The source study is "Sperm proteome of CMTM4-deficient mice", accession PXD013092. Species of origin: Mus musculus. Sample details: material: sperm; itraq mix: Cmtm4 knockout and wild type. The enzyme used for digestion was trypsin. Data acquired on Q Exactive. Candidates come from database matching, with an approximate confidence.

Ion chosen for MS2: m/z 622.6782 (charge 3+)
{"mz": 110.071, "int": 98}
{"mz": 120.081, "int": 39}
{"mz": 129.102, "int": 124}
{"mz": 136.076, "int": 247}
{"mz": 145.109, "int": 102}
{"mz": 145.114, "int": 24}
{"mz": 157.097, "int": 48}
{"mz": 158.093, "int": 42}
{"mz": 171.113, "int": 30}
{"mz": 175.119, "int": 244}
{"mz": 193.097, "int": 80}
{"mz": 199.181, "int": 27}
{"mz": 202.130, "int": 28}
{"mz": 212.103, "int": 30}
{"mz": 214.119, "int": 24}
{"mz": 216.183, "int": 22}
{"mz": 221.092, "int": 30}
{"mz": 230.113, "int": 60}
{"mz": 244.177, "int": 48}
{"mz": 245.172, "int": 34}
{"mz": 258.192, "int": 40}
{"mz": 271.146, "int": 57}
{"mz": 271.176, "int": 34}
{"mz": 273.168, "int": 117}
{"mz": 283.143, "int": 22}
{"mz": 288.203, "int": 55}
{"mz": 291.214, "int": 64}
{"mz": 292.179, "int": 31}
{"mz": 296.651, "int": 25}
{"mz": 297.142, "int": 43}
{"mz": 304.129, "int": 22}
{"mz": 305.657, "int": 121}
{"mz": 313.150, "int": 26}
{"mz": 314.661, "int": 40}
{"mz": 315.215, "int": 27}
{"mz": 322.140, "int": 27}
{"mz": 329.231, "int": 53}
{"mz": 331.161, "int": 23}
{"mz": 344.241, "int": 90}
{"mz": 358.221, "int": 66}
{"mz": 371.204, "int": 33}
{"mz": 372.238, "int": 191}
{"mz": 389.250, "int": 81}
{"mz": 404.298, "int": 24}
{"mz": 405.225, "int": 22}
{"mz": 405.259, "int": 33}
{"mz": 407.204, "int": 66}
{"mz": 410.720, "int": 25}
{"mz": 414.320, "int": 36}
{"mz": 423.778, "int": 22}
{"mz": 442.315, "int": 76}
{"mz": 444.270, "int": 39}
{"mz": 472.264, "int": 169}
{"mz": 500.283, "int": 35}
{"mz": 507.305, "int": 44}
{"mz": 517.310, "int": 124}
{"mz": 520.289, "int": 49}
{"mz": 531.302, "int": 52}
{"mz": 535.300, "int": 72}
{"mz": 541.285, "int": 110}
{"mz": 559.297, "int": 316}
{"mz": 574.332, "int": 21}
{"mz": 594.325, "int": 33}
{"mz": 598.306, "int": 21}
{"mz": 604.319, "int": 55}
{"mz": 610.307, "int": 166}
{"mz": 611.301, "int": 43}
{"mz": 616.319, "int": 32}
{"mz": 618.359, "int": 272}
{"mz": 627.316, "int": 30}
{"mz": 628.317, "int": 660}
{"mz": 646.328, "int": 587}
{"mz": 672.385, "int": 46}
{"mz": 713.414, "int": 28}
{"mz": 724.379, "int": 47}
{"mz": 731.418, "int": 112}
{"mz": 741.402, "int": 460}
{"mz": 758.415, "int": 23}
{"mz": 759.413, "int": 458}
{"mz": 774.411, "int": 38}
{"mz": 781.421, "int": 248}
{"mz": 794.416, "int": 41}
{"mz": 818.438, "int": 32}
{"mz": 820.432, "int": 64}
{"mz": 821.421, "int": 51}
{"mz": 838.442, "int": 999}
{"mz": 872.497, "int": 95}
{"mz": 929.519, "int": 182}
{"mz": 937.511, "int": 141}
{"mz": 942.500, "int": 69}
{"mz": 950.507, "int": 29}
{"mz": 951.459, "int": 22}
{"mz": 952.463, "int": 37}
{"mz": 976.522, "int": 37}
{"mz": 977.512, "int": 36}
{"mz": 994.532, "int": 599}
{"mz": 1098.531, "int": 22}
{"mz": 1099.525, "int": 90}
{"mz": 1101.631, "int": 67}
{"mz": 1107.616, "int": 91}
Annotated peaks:
m/z 175.119: y(1)
m/z 288.203: y(2)
m/z 389.250: y(3)
m/z 517.310: y(4)
m/z 618.359: y(5)
m/z 781.421: y(6)
m/z 838.442: y(7)
m/z 937.511: y(8)
m/z 994.532: y(9)
m/z 1107.616: y(10)
m/z 244.177: b(1)
m/z 358.221: b(2)
m/z 472.264: b(3)
m/z 559.297: b(4)
m/z 646.328: b(5)
m/z 759.413: b(6)
m/z 872.497: b(7)
m/z 929.519: b(8)
m/z 158.093: y(1)-NH3
m/z 271.176: y(2)-NH3
m/z 500.283: y(4)-NH3
m/z 820.432: y(7)-H2O
m/z 821.421: y(7)-NH3
m/z 410.720: y(7)-H2O^2
m/z 976.522: y(9)-H2O
m/z 977.512: y(9)-NH3
m/z 541.285: b(4)-H2O
m/z 628.317: b(5)-H2O
m/z 741.402: b(6)-H2O
m/z 216.183: a(1)
m/z 444.270: a(3)
m/z 531.302: a(4)
m/z 731.418: a(6)
m/z 129.102: int GV-CO
m/z 157.097: int GV
m/z 171.113: int IG
m/z 193.097: int GY-CO
m/z 212.103: int TQ-H2O
m/z 214.119: int GVG
m/z 221.092: int GY
m/z 230.113: int TQ
m/z 304.129: int GYT-H2O
m/z 313.150: int TQT-H2O
m/z 322.140: int GYT
m/z 331.161: int TQT
m/z 136.076: Imm-Y
m/z 145.109: cleaved tag
What it could be:
1. [+144.1021]-VNNSSLIGVGYTQTLR | 99%
Monoisotopic mass: 1865.0129 Da
Precursor error: -0.0 ppm
Matched intensity: 74%
Bond coverage: 15 of 15
Order not shown by the fragments: none